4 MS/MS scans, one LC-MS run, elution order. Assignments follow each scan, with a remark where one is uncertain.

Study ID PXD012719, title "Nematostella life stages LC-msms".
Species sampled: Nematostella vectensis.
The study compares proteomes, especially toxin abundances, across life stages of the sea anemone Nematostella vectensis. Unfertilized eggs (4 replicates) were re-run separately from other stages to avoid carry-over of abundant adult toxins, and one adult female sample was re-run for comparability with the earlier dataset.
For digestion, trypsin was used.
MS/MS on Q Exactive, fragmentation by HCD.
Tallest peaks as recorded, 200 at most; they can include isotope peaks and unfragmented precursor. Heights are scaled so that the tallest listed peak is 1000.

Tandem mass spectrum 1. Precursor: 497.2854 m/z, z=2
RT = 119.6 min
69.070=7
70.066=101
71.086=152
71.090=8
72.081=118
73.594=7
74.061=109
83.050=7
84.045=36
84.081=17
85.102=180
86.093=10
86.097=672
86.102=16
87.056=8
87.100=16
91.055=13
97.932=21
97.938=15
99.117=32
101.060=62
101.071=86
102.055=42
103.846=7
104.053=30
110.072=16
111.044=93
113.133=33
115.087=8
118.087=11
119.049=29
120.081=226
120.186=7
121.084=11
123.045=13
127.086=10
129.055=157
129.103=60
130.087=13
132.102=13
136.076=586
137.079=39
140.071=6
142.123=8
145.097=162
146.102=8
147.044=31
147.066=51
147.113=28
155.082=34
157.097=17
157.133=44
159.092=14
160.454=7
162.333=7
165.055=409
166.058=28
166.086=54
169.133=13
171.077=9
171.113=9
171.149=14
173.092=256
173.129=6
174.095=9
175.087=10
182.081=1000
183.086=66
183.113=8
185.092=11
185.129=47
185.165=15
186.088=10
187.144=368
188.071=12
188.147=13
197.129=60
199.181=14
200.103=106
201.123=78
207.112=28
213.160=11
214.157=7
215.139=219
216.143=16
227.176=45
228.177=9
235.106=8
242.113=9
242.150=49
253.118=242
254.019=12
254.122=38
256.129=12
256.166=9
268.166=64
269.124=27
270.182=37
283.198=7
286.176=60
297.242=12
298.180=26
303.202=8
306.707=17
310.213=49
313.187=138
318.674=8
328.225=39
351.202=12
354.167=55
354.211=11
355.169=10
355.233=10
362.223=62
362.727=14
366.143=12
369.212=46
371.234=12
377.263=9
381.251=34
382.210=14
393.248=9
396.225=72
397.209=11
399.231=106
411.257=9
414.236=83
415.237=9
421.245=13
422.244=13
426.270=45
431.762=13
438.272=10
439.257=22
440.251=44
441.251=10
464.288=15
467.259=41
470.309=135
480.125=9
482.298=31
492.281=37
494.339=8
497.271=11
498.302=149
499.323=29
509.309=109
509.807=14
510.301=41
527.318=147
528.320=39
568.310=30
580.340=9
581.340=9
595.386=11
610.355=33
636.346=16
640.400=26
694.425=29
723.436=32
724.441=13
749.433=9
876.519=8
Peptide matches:
1) TLAQLITAY | 0.99
Mods: none; Cleavages seen: 7 of 8; From protein: Signal recognition particle subunit SRP72 (NEMVEDRAFT_v1g85930, A7RLD9); Residues: 478-486; Organism: Nematostella vectensis; Measured neutral mass: 992.556 Da; Cleavage: one end was not made by the enzyme; Order not fixed by the main ion series: T1-L2
Annotation: a1 (74.061) | imm. Q-NH3 (84.045) | imm. L/I (86.097) | imm. L/I isotope (87.100) | imm. Q (101.071) | imm. Y (136.076) | imm. Y isotope (137.079) | internal TA-CO (145.097) | internal TA-CO isotope (146.102) | internal TA-H2O (155.082) | internal LA-CO (157.133) | internal TA (173.092) | internal TA isotope (174.095) | y1 (182.081) | y1 isotope (183.086) | internal LA (185.129) | a2 (187.144) | a2 isotope (188.147) | b2-H2O (197.129) | internal LI-CO (199.181) | internal AQ (200.103) | internal QL-CO (214.157) | b2 (215.139) | b2 isotope (216.143) | internal LI (227.176) | internal LI isotope (228.177) | y2-H2O (235.106) | internal QL (242.150) | y2 (253.118) | y2 isotope (254.122) | b3-H2O (268.166) | b3 (286.176) | internal LIT-H2O (310.213) | internal LAQ (313.187) | internal LIT (328.225) | y3 (354.167) | y3 isotope (355.169) | internal QLI (355.233) | b4-H2O (396.225) | b4-NH3 (397.209) | b4 (414.236) | b4 isotope (415.237) | internal LAQL (426.270) | a5 (499.323) | b5-H2O (509.309) | b5 (527.318) | b5 isotope (528.320) | y5 (580.340) | b6 (640.400) | b7-H2O (723.436) | b7-H2O isotope (724.441)

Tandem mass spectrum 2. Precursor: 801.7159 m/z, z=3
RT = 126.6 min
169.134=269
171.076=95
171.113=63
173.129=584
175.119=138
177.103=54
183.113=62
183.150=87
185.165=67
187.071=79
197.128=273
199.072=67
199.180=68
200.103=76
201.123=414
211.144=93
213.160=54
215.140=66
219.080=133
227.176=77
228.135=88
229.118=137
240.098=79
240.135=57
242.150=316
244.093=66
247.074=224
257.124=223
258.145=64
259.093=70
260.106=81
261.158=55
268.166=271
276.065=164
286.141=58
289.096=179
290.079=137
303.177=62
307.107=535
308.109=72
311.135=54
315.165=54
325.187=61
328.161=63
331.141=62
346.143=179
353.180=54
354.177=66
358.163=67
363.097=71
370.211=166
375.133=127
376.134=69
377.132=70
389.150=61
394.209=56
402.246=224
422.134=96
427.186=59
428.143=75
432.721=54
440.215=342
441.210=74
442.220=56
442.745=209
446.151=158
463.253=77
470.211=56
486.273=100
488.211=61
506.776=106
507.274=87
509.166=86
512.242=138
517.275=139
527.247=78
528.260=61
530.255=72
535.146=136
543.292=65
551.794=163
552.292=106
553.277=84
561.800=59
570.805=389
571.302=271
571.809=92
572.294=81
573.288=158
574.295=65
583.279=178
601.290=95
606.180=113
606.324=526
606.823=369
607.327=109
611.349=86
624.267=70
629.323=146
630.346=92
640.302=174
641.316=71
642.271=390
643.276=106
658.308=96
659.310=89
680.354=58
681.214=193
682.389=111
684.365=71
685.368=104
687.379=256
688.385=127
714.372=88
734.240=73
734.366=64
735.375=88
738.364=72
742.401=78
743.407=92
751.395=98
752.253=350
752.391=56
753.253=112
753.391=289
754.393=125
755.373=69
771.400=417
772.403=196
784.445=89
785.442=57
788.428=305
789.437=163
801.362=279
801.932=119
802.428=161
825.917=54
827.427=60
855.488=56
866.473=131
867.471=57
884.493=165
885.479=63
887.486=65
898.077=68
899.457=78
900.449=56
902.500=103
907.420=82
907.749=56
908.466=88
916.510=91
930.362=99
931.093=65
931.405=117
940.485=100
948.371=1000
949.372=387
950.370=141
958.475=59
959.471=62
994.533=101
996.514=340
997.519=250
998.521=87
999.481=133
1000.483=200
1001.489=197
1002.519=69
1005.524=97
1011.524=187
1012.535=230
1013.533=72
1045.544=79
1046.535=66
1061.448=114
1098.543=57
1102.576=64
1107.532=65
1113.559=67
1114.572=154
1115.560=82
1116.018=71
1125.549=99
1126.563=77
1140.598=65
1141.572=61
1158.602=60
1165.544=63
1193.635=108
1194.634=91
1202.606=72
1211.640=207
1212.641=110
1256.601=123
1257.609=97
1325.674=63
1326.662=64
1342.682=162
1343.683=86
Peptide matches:
1) TVGGGSAAGILQQAMLPVAGDSDC[Carbamidomethyl]Q | 0.99
Mods: carbamidomethylation on C24; Cleavages seen: 18 of 24; From protein: Peptidase S1 domain-containing protein (NEMVEDRAFT_v1g105779, A7S5Y0); Residues: 133-157; Organism: Nematostella vectensis; Measured neutral mass: 2402.126 Da; Cleavage: one end was not made by the enzyme; Order not fixed by the main ion series: T1-V2, G5-A7, P17-V18, G20-D21, C24-Q25
Annotation: a2 (173.129) | b2-H2O (183.113) | internal AAG (200.103) | b2 (201.123) | internal VAG (228.135) | b3-H2O (240.135) | internal AGI (242.150) | internal AGD (244.093) | b3 (258.145) | internal PVA (268.166) | y2-H2O (289.096) | y2-NH3 (290.079) | y2 (307.107) | y2 isotope (308.109) | b4 (315.165) | internal PVAG (325.187) | internal QQA (328.161) | internal QAM (331.141) | b5-H2O (354.177) | internal SDC[Carbamidomethyl] (363.097) | internal LQQ (370.211) | y3 (422.134) | internal PVAGD (440.215) | b6-H2O (441.210) | y4 (509.166) | b7-H2O (512.242) | internal PVAGDS (527.247) | b7 (530.255) | b8-H2O (583.279) | b8 (601.290) | y5-H2O (606.180) | b9-H2O (640.302) | b9 (658.308) | y6 (681.214) | y7-H2O (734.240) | a10 (743.407) | y7 (752.253) | y7 isotope (753.253) | b10-H2O (753.391) | b10-H2O isotope (754.393) | b10 (771.400) | b10 isotope (772.403) | b11-H2O (866.473) | b11-H2O isotope (867.471) | b11 (884.493) | y9-H2O (930.362) | y9 (948.371) | y9 isotope (949.372) | y9 2nd isotope (950.370) | b12-H2O (994.533) | b12 (1012.535) | b12 isotope (1013.533) | y10 (1061.448) | b13 (1140.598) | b14-H2O (1193.635) | b14-H2O isotope (1194.634) | b14 (1211.640) | b14 isotope (1212.641) | b15 (1342.682) | b15 isotope (1343.683)

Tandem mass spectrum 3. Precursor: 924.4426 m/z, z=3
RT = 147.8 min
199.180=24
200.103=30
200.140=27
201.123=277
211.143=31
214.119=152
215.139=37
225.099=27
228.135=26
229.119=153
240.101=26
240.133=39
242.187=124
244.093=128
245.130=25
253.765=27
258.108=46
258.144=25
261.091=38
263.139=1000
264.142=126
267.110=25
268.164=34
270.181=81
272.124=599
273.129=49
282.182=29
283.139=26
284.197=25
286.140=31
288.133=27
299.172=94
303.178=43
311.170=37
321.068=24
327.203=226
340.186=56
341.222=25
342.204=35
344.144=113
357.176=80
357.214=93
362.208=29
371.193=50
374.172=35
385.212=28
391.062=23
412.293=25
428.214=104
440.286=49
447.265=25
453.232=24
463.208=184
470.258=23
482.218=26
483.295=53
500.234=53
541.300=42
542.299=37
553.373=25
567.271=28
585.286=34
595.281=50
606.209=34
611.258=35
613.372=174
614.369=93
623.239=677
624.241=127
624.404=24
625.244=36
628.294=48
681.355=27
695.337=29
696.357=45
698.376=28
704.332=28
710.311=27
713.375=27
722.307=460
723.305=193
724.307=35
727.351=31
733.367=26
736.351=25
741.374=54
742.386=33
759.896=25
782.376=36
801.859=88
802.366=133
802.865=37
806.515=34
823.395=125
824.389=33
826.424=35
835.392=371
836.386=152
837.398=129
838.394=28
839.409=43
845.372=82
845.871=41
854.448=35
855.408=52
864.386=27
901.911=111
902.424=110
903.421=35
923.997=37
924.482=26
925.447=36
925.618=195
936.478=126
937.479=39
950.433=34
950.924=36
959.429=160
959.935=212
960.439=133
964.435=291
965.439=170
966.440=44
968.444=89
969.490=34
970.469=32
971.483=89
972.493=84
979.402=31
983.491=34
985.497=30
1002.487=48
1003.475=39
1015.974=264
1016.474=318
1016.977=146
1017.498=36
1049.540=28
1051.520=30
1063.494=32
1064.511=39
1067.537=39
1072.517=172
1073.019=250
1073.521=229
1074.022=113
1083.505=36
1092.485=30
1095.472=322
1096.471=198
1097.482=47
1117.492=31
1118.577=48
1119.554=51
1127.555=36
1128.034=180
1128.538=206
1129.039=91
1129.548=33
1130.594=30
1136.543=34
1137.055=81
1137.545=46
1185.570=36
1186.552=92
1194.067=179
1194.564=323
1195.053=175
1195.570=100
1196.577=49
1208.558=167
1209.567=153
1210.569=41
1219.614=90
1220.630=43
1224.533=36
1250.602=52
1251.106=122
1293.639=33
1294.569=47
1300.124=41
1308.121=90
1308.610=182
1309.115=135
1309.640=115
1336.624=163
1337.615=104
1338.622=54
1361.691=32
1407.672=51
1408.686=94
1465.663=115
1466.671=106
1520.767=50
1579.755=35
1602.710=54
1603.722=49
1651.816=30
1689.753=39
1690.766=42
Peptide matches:
1) GVDLDQLLDLSHEQLMELVC[Carbamidomethyl]C[Carbamidomethyl]RQ | 0.99
Mods: carbamidomethylation on C20 and carbamidomethylation on C21; Cleavages seen: 20 of 22; From protein: 40S ribosomal protein S15 (NEMVEDRAFT_v1g181408, A7RS93); Residues: 23-45; Organism: Nematostella vectensis; Measured neutral mass: 2770.306 Da; Cleavage: one end was not made by the enzyme; Order not fixed by the main ion series: G1-V2, R22-Q23
Annotation: internal LS (201.123) | internal SH (225.099) | internal DL (229.119) | internal DQ (244.093) | internal LM (245.130) | internal EQ (258.108) | internal ME (261.091) | internal HE (267.110) | b3 (272.124) | b3 isotope (273.129) | y2 (303.178) | internal C[Carbamidomethyl]C[Carbamidomethyl] (321.068) | internal LLD (342.204) | internal DLD (344.144) | internal LDQ (357.176) | a4 (357.214) | internal EQL (371.193) | internal LME (374.172) | b4 (385.212) | y3 (463.208) | internal LDQL (470.258) | b5-H2O (482.218) | b5 (500.234) | y4-NH3 (606.209) | b6-NH3 (611.258) | y4 (623.239) | y4 isotope (624.241) | y4 2nd isotope (625.244) | b6 (628.294) | y5 (722.307) | y5 isotope (723.305) | y5 2nd isotope (724.307) | b7 (741.374) | b14++ (782.376) | y12++ (801.859) | y12++ isotope (802.366) | y12++ 2nd isotope (802.865) | y6 (835.392) | y13++ (845.372) | y13++ isotope (845.871) | b8 (854.448) | y14++ (901.911) | y15-H2O++ (950.433) | y15++ (959.429) | y15++ isotope (959.935) | y15++ 2nd isotope (960.439) | y7 (964.435) | y7 isotope (965.439) | y7 2nd isotope (966.440) | b9 (969.490) | y16++ (1015.974) | y16++ isotope (1016.474) | y16++ 2nd isotope (1016.977) | y17-H2O++ (1063.494) | y17++ (1072.517) | y17++ isotope (1073.019) | y17++ 2nd isotope (1073.521) | y17++ 3rd isotope (1074.022) | y8 (1095.472) | y8 isotope (1096.471) | y8 2nd isotope (1097.482) | y18-H2O++ (1127.555) | y18-NH3++ (1128.034) | y18-NH3++ isotope (1128.538) | y18-NH3++ 2nd isotope (1129.039) | y18-NH3++ 3rd isotope (1129.548) | y18++ (1136.543) | y18++ isotope (1137.055) | y19++ (1194.067) | y19++ isotope (1194.564) | y9 (1208.558) | y9 isotope (1209.567) | y9 2nd isotope (1210.569) | y20++ (1250.602) | y20++ isotope (1251.106) | y21++ (1308.121) | y10 (1336.624) | y11 (1465.663) | y11 isotope (1466.671) | y12 (1602.710) | y12 isotope (1603.722) | y13 (1689.753) | y13 isotope (1690.766)

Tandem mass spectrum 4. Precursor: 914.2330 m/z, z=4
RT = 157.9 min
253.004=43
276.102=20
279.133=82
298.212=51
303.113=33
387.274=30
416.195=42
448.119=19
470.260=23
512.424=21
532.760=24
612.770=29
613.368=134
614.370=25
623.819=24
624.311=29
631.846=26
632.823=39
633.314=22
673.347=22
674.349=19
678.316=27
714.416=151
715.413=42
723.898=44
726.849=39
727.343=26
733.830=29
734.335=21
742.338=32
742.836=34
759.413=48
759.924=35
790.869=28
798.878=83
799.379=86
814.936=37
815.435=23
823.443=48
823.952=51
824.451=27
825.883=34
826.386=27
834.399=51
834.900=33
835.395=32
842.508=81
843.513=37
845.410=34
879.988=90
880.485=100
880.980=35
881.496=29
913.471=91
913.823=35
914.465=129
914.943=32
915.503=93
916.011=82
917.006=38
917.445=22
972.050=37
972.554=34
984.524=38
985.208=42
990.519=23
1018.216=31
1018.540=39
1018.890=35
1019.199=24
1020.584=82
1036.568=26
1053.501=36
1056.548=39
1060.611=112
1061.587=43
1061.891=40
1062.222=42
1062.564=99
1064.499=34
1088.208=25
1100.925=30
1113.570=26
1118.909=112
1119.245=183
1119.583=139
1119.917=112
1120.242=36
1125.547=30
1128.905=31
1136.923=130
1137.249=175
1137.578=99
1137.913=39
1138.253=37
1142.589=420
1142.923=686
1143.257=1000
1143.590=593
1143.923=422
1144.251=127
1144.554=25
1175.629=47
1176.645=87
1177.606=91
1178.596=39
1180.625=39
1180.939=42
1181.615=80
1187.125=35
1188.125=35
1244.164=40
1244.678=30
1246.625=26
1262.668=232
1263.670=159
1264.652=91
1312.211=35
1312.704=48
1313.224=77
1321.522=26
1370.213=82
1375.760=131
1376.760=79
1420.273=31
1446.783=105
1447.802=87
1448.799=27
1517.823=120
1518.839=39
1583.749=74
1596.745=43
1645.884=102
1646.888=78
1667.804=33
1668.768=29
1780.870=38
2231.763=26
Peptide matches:
1) IIAGDMTLVDHLN[Deamidated]GMQLAIQAAISDAFKTPEVIR as its M+1 isotope | 0.70
2) IIAGDMTLVDHLNGMQ[Deamidated]LAIQAAISDAFKTPEVIR as its M+1 isotope | 0.15
From protein: Beta-catenin-interacting ICAT domain-containing protein (NEMVEDRAFT_v1g175999, A7T0N0); Residues: 63-96; Organism: Nematostella vectensis; Measured neutral mass: 3652.903 Da (M+1 peak)
Annotation, assuming the first: b3 (298.212) | y3 (387.274) | b5 (470.260) | y5 (613.368) | y5 isotope (614.370) | y11++ (631.846) | y6 (714.416) | y6 isotope (715.413) | y13++ (723.898) | y14++ (759.413) | y15-NH3++ (814.936) | y15-NH3++ isotope (815.435) | y15++ (823.443) | y15++ isotope (823.952) | y15++ 2nd isotope (824.451) | y7 (842.508) | y7 isotope (843.513) | y16++ (879.988) | y16++ isotope (880.485) | y16++ 2nd isotope (880.980) | y18++ (972.050) | y18++ isotope (972.554) | y27+++ (984.524) | y28+++ (1018.216) | y9 (1060.611) | y29+++ (1061.891) | y29+++ isotope (1062.222) | y29+++ 2nd isotope (1062.564) | y10 (1175.629) | y33+++ (1180.625) | b23-H2O++ (1187.125) | y23++ (1244.164) | y11 (1262.668) | y11 isotope (1263.670) | y25++ (1370.213) | y12 (1375.760) | y12 isotope (1376.760) | y13 (1446.783) | y14 (1517.823) | y14 isotope (1518.839) | y15 (1645.884) | y15 isotope (1646.888)